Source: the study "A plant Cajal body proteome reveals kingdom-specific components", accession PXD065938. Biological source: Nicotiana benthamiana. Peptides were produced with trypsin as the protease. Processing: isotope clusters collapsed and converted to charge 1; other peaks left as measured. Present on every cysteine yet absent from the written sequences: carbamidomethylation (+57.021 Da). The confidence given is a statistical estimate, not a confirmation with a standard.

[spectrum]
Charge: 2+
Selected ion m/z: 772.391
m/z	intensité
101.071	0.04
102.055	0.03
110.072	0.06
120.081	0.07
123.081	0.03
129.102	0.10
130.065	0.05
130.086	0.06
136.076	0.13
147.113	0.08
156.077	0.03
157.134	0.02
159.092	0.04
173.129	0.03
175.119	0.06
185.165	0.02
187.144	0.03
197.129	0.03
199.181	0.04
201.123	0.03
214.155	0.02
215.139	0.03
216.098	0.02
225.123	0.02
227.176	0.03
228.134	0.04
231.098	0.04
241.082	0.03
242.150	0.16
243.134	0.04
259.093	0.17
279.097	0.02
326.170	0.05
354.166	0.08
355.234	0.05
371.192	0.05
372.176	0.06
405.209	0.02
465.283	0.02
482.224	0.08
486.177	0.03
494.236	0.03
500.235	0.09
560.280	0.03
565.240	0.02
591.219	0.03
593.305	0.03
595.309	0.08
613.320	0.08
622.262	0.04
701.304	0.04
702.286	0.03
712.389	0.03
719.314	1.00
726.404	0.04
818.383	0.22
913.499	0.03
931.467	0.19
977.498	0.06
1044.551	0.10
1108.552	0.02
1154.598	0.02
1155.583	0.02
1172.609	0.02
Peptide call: EEIQILVPGCGNSK
Chance of being right: 0.99
Modifications: only the fixed ones
Assigned peaks: 719.314 y7, 818.383 y8, 931.467 y9, 259.093 b2, 242.150 int IQ, 1044.551 y10, 129.102 y1-H2O, 500.235 b4, 354.166 b3-H2O, 613.320 b5, 147.113 y1, 482.224 b4-H2O, 595.309 b5-H2O, 372.176 b3, 130.086 y1-NH3, 355.234 int IQI, 371.192 int EIQ, 622.262 y6, 101.071 imm(Q), 243.134 int EI, 726.404 b6, 231.098 a2, 199.181 int IL-CO, 701.304 y7-H2O, 702.286 y7-NH3, 227.176 int IL, 215.139 int EI-CO, 241.082 b2-H2O, 197.129 int VP, 102.055 a1, 486.177 int PGCGN, 405.209 y4, 1172.609 y11, 214.155 int IQ-CO, 1154.598 y11-H2O, 1155.583 y11-NH3, 565.240 y5, 225.123 int EI-H2O